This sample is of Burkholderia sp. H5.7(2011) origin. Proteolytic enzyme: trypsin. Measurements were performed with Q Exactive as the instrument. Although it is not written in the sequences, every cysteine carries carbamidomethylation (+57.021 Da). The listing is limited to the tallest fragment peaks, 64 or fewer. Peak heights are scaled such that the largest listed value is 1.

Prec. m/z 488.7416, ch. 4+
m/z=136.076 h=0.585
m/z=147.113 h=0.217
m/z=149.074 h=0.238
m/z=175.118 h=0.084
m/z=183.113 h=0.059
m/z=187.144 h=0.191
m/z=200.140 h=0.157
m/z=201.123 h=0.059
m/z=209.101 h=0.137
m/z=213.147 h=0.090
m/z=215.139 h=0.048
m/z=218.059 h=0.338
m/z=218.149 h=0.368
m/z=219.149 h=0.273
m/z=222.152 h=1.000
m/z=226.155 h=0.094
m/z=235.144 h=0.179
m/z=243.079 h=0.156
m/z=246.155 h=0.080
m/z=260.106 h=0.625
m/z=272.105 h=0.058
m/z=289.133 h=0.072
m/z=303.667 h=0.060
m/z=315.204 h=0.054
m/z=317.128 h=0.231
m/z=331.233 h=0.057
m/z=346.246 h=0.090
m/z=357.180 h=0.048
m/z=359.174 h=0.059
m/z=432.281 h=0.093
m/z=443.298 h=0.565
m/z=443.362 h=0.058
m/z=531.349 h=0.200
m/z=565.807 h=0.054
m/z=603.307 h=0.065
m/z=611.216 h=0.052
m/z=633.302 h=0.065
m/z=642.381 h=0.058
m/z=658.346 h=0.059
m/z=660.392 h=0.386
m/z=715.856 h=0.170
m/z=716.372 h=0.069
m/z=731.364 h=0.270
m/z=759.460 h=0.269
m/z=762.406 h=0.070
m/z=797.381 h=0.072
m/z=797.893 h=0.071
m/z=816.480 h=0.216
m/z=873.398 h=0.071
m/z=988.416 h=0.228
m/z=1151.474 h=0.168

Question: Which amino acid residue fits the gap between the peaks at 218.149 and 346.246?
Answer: The observed gap, 128.097, agrees with the residue mass of lysine (K), 128.095.

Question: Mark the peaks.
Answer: y1 (147.113), y2 (218.149), y3 (346.246), y4 (443.298), y4++ (222.152), y12++ (658.346), y13++ (715.856), b2 (260.106), b3 (359.174), y2-H2O (200.140), y2-NH3 (201.123), b2-NH3 (243.079), int(PK) (226.155), immonium Y (136.076)

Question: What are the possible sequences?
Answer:
* MQVYDGENLKDTDPKAK, probability 99%

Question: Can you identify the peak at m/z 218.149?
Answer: m/z 218.149 is labelled y2, which refers to the last 2 residues (AK), charge 1+.

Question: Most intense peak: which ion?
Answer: Peak at m/z 222.152, assigned y4++: the last 4 residues (PKAK), charge 2+.

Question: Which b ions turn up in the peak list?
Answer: b2 and b3.

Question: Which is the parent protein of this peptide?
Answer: Serine/threonine protein kinase (VL15_05485, A0A0J5XAZ1, Burkholderia cepacia), residues 381 to 397; number of other genes with the same peptide: 6.